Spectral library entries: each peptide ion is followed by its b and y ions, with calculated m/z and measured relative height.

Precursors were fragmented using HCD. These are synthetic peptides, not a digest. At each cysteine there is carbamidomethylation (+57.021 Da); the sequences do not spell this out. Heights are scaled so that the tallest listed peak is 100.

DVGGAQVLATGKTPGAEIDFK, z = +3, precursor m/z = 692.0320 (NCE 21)
-----
215.10, 21 = b2
272.12, 3 = b3
294.18, 2 = y2
329.15, 2 = b4
400.18, 2 = b5
438.73, 4 = y8++
581.81, 1 = y11++
599.82, 1 = b13++
627.31, 2 = b7
632.33, 2 = y12++
667.85, 4 = y13++
724.39, 6 = y14++
773.93, 4 = y15++
837.96, 7 = y16++
873.48, 3 = y17++
876.45, 5 = y8
901.99, 9 = y18++
930.50, 100 = y19++
977.49, 1 = y9
-----

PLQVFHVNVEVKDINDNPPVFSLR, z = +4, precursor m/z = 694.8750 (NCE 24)
-----
211.14, 11 = b2
339.20, 7 = b3
359.72, 4 = y6++
361.70, 4 = b6++
408.24, 100 = y7++
411.24, 4 = b7++
468.26, 4 = b8++
522.30, 7 = y4
578.32, 4 = b15+++
582.31, 4 = b10++
616.66, 21 = b16+++
621.37, 4 = y5
654.67, 18 = b17+++
687.03, 7 = b18+++
718.42, 64 = y6
722.40, 4 = b6
813.43, 7 = y21+++
815.48, 43 = y7
856.12, 18 = y22+++
893.81, 4 = y23+++
924.49, 7 = b16++
929.52, 7 = y8
978.51, 4 = y17++
981.51, 36 = b17++
-----

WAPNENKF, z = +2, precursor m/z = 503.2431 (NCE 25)
-----
166.09, 12 = y1
258.12, 36 = b2
294.18, 2 = y2
374.68, 63 = y6++
408.22, 2 = y3
410.20, 2 = y7++
537.27, 2 = y4
598.26, 1 = b5
651.31, 4 = y5
748.36, 100 = y6
819.40, 11 = y7
840.40, 2 = b7
-----

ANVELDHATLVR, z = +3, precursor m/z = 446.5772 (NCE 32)
-----
175.12, 35 = y1
186.09, 90 = b2
274.19, 10 = y2
285.16, 5 = b3
348.71, 92 = y6++
387.27, 16 = y3
406.22, 51 = y7++
462.77, 66 = y8++
488.32, 64 = y4
527.28, 57 = b5
532.77, 2 = b10++
559.36, 100 = y5
576.82, 41 = y10++
582.31, 4 = b11++
633.84, 7 = y11++
696.42, 51 = y6
811.44, 42 = y7
924.53, 24 = y8
1053.57, 12 = y9
-----

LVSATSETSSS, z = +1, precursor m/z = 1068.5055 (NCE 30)
-----
193.08, 23 = y2
213.16, 86 = b2
280.11, 18 = y3
300.19, 80 = b3
371.23, 48 = b4
381.16, 44 = y4
472.28, 100 = b5
510.20, 17 = y5
559.31, 26 = b6
597.24, 29 = y6
688.35, 58 = b7
698.28, 30 = y7
769.32, 15 = y8
789.40, 51 = b8
856.35, 15 = y9
876.43, 10 = b9
963.46, 5 = b10
-----

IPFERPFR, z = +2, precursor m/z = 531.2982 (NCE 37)
-----
175.12, 22 = y1
211.14, 5 = b2
288.17, 10 = y4++
352.70, 2 = y5++
358.21, 1 = b3
419.24, 17 = y3
426.23, 5 = y6++
444.24, 1 = b7++
474.76, 100 = y7++
487.26, 2 = b4
575.34, 4 = y4
643.36, 3 = b5
704.38, 2 = y5
851.45, 5 = y6
887.48, 3 = b7
948.51, 6 = y7
-----